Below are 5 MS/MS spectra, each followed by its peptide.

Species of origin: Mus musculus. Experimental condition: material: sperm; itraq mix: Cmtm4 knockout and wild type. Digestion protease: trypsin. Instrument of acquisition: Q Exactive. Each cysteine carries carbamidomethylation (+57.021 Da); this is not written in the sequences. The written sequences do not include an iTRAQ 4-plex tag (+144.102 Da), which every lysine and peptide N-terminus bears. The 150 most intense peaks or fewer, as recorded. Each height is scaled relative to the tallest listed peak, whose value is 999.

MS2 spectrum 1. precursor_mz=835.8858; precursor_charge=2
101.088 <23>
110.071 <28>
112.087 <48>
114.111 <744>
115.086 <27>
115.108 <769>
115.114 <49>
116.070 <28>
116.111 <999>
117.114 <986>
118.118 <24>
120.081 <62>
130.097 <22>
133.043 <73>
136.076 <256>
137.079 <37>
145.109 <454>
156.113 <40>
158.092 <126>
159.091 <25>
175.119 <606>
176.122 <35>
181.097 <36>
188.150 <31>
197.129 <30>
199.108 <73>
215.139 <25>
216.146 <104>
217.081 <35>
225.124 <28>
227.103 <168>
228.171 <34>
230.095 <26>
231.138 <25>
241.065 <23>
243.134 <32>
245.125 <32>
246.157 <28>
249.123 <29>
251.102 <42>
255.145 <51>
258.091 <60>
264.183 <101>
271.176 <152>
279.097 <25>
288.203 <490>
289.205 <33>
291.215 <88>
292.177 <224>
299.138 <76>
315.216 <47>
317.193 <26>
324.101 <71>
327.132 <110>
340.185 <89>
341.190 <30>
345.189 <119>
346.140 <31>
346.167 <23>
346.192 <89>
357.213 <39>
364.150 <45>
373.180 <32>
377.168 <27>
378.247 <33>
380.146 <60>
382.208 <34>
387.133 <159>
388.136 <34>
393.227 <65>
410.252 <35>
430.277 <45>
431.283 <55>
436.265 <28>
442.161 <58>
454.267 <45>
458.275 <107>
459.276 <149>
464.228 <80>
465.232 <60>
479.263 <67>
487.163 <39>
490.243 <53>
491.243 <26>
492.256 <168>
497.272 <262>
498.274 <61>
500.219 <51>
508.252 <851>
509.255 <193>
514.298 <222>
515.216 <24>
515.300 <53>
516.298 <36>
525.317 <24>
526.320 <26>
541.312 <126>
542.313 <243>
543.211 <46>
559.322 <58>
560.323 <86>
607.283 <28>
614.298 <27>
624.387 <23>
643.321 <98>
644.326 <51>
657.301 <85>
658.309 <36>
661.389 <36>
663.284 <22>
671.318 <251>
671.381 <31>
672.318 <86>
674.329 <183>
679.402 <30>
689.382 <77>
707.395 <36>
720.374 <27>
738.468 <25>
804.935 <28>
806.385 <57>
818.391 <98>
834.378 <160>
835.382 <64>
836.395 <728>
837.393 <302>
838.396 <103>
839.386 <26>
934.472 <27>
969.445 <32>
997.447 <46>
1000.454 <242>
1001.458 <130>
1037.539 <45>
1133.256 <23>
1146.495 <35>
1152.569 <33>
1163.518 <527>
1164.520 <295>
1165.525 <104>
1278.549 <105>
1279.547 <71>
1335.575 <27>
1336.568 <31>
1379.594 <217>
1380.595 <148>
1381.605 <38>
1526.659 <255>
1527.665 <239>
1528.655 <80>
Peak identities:
- 112.087: immonium R-NH3
- 114.111: reporter
- 115.108: reporter
- 115.114: reporter
- 116.111: reporter
- 117.114: reporter
- 118.118: reporter isotope
- 120.081: immonium F
- 133.043: immonium C(cam)
- 136.076: immonium Y
- 137.079: immonium Y isotope
- 145.109: tag ion
- 158.092: y1-NH3
- 175.119: y1
- 176.122: y1 isotope
- 199.108: int. PE-CO
- 215.139: int. EL-CO
- 217.081: int. TD
- 225.124: int. EL-H2O
- 227.103: int. PE
- 230.095: int. CP-CO
- 243.134: int. EL
- 251.102: int. DY-CO
- 258.091: int. CP
- 264.183: a1
- 271.176: y2-NH3
- 279.097: int. DY
- 288.203: y2
- 289.205: y2 isotope
- 292.177: b1
- 299.138: int. YY-CO
- 324.101: int. YC
- 327.132: int. YY
- 340.185: int. PEL
- 341.190: int. PEL isotope
- 380.146: int. TDY
- 387.133: int. CPE
- 388.136: int. CPE isotope
- 393.227: b2
- 442.161: int. DYY
- 487.163: int. YYC
- 490.243: b3-H2O
- 491.243: b3-H2O isotope
- 497.272: y4-NH3
- 498.274: y4-NH3 isotope
- 500.219: int. CPEL
- 508.252: b3
- 509.255: b3 isotope
- 514.298: y4
- 515.300: y4 isotope
- 543.211: int. TDYY
- 643.321: a4
- 644.326: a4 isotope
- 657.301: y5-NH3
- 658.309: y5-NH3 isotope
- 671.318: b4
- 672.318: b4 isotope
- 674.329: y5
- 969.445: a6
- 997.447: b6
- 1000.454: y7
- 1001.458: y7 isotope
- 1146.495: y8-NH3
- 1163.518: y8
- 1164.520: y8 isotope
- 1165.525: y8 2nd isotope
- 1278.549: y9
- 1279.547: y9 isotope
- 1379.594: y10
- 1380.595: y10 isotope
- 1381.605: y10 2nd isotope
Candidates:
- FTDYYYCPELR, probability 99%

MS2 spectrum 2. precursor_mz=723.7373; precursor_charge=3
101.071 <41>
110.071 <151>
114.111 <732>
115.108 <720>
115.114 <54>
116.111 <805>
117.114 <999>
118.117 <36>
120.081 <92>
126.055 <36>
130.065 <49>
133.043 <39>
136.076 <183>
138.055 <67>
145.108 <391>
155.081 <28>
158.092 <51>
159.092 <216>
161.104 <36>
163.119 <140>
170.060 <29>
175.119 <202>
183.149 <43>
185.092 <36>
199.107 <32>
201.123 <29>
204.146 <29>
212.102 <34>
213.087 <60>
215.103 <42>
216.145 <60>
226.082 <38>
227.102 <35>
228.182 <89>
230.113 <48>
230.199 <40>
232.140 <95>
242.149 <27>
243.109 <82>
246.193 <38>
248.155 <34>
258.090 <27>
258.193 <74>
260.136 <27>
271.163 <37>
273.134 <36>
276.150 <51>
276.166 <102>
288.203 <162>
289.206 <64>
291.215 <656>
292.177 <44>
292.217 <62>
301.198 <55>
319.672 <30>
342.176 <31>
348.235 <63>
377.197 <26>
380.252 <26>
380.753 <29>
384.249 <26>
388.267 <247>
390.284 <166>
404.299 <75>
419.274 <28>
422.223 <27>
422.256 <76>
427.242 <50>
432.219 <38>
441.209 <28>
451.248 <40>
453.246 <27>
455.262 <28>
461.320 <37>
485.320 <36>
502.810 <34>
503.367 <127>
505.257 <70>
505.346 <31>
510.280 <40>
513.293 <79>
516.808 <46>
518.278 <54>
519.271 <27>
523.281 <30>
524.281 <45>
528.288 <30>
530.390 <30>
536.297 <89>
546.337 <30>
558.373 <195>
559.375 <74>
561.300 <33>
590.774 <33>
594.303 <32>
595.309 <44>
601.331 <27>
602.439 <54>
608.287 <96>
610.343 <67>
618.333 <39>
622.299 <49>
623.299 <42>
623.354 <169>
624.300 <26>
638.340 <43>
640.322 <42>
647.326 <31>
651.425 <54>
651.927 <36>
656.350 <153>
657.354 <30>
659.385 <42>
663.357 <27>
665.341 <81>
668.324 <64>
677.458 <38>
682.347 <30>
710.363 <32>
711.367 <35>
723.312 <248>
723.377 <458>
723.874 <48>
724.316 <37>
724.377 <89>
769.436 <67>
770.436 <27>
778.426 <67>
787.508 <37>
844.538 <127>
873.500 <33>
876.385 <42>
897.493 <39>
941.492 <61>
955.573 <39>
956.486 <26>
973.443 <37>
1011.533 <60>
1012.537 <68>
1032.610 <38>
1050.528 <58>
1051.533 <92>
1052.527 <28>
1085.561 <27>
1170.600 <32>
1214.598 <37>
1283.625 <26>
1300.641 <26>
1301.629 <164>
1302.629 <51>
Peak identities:
- 101.071: immonium Q
- 114.111: reporter
- 115.108: reporter
- 115.114: reporter
- 116.111: reporter
- 117.114: reporter
- 118.117: reporter isotope
- 145.108: tag ion
- 159.092: immonium W
- 216.145: b1
- 243.109: int. QGG
- 291.215: y1
- 292.217: y1 isotope
- 342.176: int. GGQV
- 390.284: y2
- 427.242: b3
- 441.209: int. PNTQ
- 503.367: y3
- 510.280: b4-H2O
- 528.288: b4
- 602.439: y4
- 638.340: b5-H2O
- 656.350: b5
- 657.354: b5 isotope
- 769.436: b6
- 770.436: b6 isotope
- 787.508: y6
- 844.538: y7
- 897.493: b7
- 955.573: y8-NH3
- 1011.533: b8
- 1012.537: b8 isotope
Candidates:
- APNTQLQNWQGGQVLVK, probability 99%

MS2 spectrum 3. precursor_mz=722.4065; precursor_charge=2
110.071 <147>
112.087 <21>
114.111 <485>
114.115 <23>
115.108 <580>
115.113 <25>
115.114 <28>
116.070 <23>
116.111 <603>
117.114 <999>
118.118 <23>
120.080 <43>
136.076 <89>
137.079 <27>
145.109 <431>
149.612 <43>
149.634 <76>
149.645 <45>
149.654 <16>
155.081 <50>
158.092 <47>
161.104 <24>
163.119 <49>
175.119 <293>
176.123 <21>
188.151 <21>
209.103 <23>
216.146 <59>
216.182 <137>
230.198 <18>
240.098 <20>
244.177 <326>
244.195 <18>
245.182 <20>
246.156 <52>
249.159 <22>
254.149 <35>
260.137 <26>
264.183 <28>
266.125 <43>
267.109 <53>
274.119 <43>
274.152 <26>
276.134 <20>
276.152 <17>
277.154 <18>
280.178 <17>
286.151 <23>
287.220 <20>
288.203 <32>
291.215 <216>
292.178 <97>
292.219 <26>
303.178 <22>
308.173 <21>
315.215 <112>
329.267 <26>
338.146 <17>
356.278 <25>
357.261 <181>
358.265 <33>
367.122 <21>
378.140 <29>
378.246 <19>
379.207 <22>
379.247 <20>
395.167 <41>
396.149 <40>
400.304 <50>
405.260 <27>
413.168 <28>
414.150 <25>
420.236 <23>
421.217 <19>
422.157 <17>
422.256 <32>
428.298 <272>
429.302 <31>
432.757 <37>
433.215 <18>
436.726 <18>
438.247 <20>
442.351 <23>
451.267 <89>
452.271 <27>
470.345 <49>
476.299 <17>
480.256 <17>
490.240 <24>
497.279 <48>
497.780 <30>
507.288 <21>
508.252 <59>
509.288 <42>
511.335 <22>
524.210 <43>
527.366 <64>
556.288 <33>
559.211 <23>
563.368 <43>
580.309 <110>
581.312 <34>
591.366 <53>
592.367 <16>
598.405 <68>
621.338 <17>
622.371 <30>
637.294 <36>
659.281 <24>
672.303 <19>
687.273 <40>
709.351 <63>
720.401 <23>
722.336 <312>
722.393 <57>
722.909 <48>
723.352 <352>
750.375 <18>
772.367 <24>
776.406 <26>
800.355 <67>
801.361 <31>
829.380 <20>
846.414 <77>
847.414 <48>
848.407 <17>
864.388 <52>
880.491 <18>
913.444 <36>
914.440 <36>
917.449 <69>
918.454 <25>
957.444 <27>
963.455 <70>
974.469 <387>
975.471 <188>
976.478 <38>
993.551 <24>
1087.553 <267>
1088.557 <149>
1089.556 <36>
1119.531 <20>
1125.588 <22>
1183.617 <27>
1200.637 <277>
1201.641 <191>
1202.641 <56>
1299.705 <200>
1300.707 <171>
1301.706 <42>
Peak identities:
- 110.071: immonium H
- 112.087: immonium R-NH3
- 114.111: reporter
- 114.115: reporter
- 115.108: reporter
- 115.113: reporter
- 115.114: reporter
- 116.111: reporter
- 117.114: reporter
- 118.118: reporter isotope
- 136.076: immonium Y
- 145.109: tag ion
- 158.092: y1-NH3
- 175.119: y1
- 176.123: y1 isotope
- 209.103: int. AH
- 216.182: a1
- 244.177: b1
- 245.182: b1 isotope
- 249.159: int. YI-CO
- 266.125: int. GAH
- 267.109: int. HE
- 277.154: int. YI
- 288.203: y2
- 329.267: a2
- 338.146: int. AHE
- 357.261: b2
- 358.265: b2 isotope
- 378.140: int. HEE-H2O
- 379.207: int. LGAH
- 395.167: int. GAHE
- 396.149: int. HEE
- 422.157: int. EEY
- 432.757: b7++
- 442.351: a3
- 451.267: y3
- 452.271: y3 isotope
- 470.345: b3
- 497.279: b8++
- 497.780: b8++ isotope
- 527.366: b4
- 559.211: int. HEEY
- 580.309: y4
- 581.312: y4 isotope
- 598.405: b5
- 709.351: y5
- 829.380: y6-NH3
- 846.414: y6
- 847.414: y6 isotope
- 917.449: y7
- 918.454: y7 isotope
- 957.444: y8-NH3
- 974.469: y8
- 975.471: y8 isotope
- 976.478: y8 2nd isotope
- 993.551: b8
- 1087.553: y9
- 1088.557: y9 isotope
- 1089.556: y9 2nd isotope
- 1183.617: y10-NH3
- 1200.637: y10
- 1201.641: y10 isotope
- 1202.641: y10 2nd isotope
Candidates:
- VILGAHEEYIR, probability 99%

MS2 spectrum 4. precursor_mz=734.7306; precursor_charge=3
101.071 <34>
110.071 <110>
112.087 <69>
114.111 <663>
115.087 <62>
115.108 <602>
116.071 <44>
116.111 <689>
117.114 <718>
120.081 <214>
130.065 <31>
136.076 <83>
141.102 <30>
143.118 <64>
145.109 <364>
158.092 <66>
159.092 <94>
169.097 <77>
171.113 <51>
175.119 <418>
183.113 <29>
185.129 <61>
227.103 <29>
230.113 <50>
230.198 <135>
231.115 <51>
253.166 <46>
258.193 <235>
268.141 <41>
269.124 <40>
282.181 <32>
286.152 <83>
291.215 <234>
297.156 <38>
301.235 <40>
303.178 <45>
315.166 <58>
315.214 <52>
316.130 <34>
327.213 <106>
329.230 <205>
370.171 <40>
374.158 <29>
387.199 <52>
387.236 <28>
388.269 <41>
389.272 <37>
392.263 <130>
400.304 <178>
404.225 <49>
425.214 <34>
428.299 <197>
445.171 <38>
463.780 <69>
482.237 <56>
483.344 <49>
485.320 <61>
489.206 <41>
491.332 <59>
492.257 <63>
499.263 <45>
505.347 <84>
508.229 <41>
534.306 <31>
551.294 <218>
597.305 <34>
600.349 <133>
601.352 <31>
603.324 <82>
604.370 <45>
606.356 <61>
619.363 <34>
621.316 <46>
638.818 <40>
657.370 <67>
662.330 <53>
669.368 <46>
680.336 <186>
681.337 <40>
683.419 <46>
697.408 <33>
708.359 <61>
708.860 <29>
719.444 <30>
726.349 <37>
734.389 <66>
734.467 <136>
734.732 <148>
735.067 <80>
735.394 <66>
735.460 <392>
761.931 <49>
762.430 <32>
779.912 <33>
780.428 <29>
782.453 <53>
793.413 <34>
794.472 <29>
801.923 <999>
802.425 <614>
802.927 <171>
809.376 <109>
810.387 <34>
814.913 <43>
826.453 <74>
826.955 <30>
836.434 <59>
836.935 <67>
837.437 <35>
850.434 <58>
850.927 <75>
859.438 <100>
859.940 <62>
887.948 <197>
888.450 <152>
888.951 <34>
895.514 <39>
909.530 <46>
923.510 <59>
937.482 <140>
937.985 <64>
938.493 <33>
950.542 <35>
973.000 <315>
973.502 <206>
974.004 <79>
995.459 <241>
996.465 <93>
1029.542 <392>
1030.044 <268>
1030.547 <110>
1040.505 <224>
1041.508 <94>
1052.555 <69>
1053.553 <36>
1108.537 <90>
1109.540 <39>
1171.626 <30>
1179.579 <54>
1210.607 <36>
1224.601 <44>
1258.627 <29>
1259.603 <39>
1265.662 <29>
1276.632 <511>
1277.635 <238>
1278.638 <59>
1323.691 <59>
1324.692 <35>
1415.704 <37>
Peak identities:
- 101.071: immonium Q
- 112.087: immonium R-NH3
- 114.111: reporter
- 115.108: reporter
- 116.111: reporter
- 117.114: reporter
- 120.081: immonium F
- 141.102: int. PA-CO
- 143.118: int. AV-CO
- 145.109: tag ion
- 158.092: y1-NH3
- 159.092: immonium W
- 169.097: int. PA
- 171.113: int. AV
- 175.119: y1
- 185.129: int. AI
- 230.113: int. TQ
- 230.198: a1
- 258.193: b1
- 282.181: int. PAI
- 286.152: y2-NH3
- 301.235: a2
- 303.178: y2
- 316.130: int. WE
- 327.213: int. GLR
- 329.230: b2
- 387.199: y3-NH3
- 400.304: a3
- 404.225: y3
- 428.299: b3
- 445.171: int. WEE
- 485.320: b4
- 551.294: y4
- 597.305: int. PAIWE
- 638.818: y10++
- 662.330: y5-H2O
- 680.336: y5
- 681.337: y5 isotope
- 708.359: y11-NH3++
- 708.860: y11-NH3++ isotope
- 726.349: int. PAIWEE
- 793.413: y13-NH3++
- 801.923: y13++
- 802.425: y13++ isotope
- 802.927: y13++ 2nd isotope
- 809.376: y6
- 850.434: y14-NH3++
- 995.459: y7
- 996.465: y7 isotope
- 1108.537: y8
- 1109.540: y8 isotope
- 1179.579: y9
- 1258.627: y10-H2O
- 1259.603: y10-NH3
- 1276.632: y10
- 1277.635: y10 isotope
- 1278.638: y10 2nd isotope
- 1415.704: y11-NH3
Candidates:
- LAVGNGLRPAIWEEFTQR as its M+1 isotope, probability 90%

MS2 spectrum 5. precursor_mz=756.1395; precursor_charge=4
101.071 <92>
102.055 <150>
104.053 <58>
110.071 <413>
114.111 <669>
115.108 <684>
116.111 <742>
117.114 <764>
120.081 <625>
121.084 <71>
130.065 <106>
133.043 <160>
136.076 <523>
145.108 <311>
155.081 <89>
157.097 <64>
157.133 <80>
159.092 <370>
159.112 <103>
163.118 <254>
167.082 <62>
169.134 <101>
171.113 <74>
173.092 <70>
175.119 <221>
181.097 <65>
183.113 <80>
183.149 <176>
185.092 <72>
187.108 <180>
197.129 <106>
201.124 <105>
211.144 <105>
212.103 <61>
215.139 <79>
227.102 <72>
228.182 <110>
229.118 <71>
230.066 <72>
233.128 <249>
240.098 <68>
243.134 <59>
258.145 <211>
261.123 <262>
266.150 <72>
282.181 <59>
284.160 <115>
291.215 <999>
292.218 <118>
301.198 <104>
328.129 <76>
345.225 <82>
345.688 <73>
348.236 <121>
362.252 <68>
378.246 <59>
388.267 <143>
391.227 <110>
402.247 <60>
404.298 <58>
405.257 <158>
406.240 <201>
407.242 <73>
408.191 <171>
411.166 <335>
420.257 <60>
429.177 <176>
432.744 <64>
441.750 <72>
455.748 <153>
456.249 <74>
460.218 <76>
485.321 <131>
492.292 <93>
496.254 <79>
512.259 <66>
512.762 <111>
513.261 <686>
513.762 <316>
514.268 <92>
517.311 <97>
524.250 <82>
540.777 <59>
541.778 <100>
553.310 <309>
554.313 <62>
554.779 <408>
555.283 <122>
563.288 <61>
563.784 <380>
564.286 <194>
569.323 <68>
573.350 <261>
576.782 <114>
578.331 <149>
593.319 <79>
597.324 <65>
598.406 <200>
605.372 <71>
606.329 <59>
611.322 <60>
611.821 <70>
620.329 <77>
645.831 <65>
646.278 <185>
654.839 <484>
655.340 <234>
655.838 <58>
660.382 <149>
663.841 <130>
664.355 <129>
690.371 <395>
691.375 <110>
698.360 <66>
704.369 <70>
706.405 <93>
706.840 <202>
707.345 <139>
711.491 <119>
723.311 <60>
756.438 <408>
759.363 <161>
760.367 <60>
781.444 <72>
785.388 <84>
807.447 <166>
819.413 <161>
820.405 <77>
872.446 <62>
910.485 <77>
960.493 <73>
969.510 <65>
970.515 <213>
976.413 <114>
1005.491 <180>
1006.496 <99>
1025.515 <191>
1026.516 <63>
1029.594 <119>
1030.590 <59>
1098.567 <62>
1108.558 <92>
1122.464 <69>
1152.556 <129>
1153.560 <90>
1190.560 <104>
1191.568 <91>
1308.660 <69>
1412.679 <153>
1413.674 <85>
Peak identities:
- 102.055: immonium E
- 110.071: immonium H
- 114.111: reporter
- 115.108: reporter
- 116.111: reporter
- 117.114: reporter
- 120.081: immonium F
- 121.084: immonium F isotope
- 136.076: immonium Y
- 145.108: tag ion
- 159.092: immonium W
- 159.112: int. SV-CO
- 171.113: int. VA
- 183.113: int. LS-H2O
- 183.149: int. LP-CO
- 187.108: int. SV
- 197.129: int. TL-H2O
- 201.124: int. LS
- 211.144: int. LP
- 215.139: int. TL
- 233.128: int. PY-CO
- 258.145: int. SVA
- 261.123: int. PY
- 282.181: int. ALP
- 291.215: y1
- 292.218: y1 isotope
- 345.688: y4++
- 391.227: b4++
- 406.240: y2
- 407.242: y2 isotope
- 408.191: int. PYF
- 455.748: b5++
- 456.249: b5++ isotope
- 513.261: b6++
- 513.762: b6++ isotope
- 514.268: b6++ 2nd isotope
- 553.310: y3
- 554.313: y3 isotope
- 554.779: b7-H2O++
- 555.283: b7-H2O++ isotope
- 563.784: b7++
- 564.286: b7++ isotope
- 576.782: y7++
- 611.322: b8-H2O++
- 611.821: b8-NH3++
- 620.329: b8++
- 654.839: b9-H2O++
- 655.340: b9-H2O++ isotope
- 655.838: b9-H2O++ 2nd isotope
- 663.841: b9++
- 690.371: y4
- 691.375: y4 isotope
- 704.369: b10-H2O++
- 706.840: y9++
- 707.345: y9++ isotope
- 723.311: int. PYFWE
- 781.444: b4
- 819.413: y5
- 910.485: b5
- 1005.491: y6
- 1006.496: y6 isotope
- 1025.515: b6
- 1026.516: b6 isotope
- 1108.558: b7-H2O
- 1152.556: y7
- 1153.560: y7 isotope
- 1308.660: b19++
- 1412.679: y9
- 1413.674: y9 isotope
Candidates:
- KYSNEDTLSVALPYFWEHFDK, probability 99%